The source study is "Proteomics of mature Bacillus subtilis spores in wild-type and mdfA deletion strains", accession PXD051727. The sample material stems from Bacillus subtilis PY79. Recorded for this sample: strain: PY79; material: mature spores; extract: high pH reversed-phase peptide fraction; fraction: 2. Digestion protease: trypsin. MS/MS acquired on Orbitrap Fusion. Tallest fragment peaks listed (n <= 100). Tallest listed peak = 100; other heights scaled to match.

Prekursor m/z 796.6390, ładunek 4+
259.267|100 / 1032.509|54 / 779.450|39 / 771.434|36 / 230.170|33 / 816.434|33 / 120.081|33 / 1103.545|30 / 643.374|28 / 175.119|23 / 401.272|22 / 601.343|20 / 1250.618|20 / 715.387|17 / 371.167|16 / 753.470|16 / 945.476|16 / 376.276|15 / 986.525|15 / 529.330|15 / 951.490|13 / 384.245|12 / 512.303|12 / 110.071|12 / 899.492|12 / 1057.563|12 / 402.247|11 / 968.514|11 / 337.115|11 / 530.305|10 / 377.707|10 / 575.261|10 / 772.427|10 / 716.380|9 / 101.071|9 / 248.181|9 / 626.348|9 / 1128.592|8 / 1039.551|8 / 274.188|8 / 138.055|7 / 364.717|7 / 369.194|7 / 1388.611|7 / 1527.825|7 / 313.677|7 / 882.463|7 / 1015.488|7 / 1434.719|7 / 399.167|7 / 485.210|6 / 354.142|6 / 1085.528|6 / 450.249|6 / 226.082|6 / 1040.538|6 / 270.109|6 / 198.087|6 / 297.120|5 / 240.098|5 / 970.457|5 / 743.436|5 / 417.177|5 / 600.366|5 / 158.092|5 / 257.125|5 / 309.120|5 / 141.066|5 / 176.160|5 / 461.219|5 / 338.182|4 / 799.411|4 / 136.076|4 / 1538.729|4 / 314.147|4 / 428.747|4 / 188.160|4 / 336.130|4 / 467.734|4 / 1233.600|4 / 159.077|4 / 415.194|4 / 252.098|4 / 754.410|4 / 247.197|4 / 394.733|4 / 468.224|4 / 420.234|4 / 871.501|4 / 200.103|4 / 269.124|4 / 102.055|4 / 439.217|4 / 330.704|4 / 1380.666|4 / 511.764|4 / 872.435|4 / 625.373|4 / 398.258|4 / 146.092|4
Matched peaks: {"175.119": "y1 +R", "274.188": "y2 +V", "402.247": "y3 +Q", "530.305": "y4 +Q", "600.366": "b3 +[+229.1629]-KQN", "364.717": "b4 2+ +Q", "428.747": "b5 2+ +Q", "158.092": "y1-NH3", "420.234": "b5-NH3 2+", "101.071": "Q immonium", "102.055": "E immonium", "120.081": "F immonium", "230.170": "tag ion"}
Best hit: [+229.1629]-KQNQQSASGQGQFGTEFASETNVQQVR
Posterior probability: 0.35
Alternative assignments: none
Measured neutral mass: 3182.527 Da